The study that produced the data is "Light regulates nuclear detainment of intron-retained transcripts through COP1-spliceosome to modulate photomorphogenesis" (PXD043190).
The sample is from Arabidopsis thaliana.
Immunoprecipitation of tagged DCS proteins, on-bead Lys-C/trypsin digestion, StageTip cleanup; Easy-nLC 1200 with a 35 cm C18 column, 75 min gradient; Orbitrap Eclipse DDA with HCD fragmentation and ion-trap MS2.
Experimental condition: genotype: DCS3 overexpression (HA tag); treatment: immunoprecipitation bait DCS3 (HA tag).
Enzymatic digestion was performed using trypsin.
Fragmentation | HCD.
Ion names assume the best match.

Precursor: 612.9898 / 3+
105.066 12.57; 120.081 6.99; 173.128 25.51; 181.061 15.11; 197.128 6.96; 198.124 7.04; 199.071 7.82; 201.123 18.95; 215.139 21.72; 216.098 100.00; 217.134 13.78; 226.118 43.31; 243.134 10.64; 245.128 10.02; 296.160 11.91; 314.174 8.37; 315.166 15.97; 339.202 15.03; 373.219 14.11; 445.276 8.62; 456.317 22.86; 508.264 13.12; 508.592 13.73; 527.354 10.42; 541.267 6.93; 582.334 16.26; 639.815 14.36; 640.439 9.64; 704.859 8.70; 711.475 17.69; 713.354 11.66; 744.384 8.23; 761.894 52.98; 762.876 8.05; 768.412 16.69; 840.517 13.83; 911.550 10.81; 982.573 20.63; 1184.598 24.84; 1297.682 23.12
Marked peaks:
- 445.276: y4
- 582.334: y5 +H
- 768.412: y6 +W
- 1184.598: y10
- 1297.682: y11 +I
- 761.894: y13++ +PQ
- 216.098: b2 +SQ
- 315.166: b3 +V
- 704.859: y12-NH3++
- 199.071: b2-NH3
- 744.384: b13-H2O++
- 173.128: int IS-CO
- 197.128: int VP
- 198.124: int PQ-CO
- 201.123: int IS
- 215.139: int TL
- 226.118: int PQ
- 339.202: int PQI
Candidate: SQVPQISDTLWHLQGK
Reliability: probable
Mods: none
Formula: C82H129N23O25
Precursor mass error: -3.0 ppm
Explained intensity: 60%
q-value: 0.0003